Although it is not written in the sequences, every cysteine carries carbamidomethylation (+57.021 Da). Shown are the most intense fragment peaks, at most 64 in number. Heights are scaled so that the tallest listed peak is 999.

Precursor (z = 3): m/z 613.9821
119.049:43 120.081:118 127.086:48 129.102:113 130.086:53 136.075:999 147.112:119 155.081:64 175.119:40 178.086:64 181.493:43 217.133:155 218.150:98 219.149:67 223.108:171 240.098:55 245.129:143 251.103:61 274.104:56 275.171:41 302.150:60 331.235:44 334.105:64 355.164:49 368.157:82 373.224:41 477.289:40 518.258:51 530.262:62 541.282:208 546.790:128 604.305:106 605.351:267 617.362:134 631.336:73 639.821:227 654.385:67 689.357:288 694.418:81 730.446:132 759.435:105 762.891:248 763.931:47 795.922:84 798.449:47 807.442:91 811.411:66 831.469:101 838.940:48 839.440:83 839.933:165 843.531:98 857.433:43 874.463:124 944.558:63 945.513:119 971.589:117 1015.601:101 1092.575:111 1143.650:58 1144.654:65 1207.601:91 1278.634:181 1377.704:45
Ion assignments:
- 147.112: y1 +K
- 218.150: y2 +A
- 331.235: y3 +L
- 694.418: y6 +SYL
- 831.469: y7 +H
- 944.558: y8 +L
- 1015.601: y9 +A
- 1143.650: y10 +Q
- 838.940: y15²⁺
- 251.103: b2 +YS
- 129.102: y1-H2O
- 130.086: y1-NH3
- 223.108: a2
- 274.104: int. SDA
- 334.105: int. DAM[Oxidation]
- 136.075: imm(Y)
- 839.440: y15²⁺ isotope
- 1144.654: y10 isotope
Likeliest peptide: YSDAM[Oxidation]LQALHSYLLAK
Certainty: near certain, 99%
Lower-ranked matches: nothing close
PTMs: oxidation on M5 | Elemental formula: C83H130N20O25S | Precursor mass error: +0.4 ppm | Intensity explained: 34% | Backbone bonds with an ion: 10 of 15 | From protein: Formin FRM1 (FRM1, S8F5G6) | Observed mass: 1838.924 Da | Stretches of unproven order: D3-L6, S11-L13

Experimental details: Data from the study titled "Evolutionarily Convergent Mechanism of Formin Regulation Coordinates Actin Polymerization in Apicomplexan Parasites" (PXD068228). The material is from Toxoplasma gondii ME49. The sample: strain: ME49; extract: in-gel tryptic digest. For digestion, trypsin was used. Source instrument: Orbitrap Eclipse.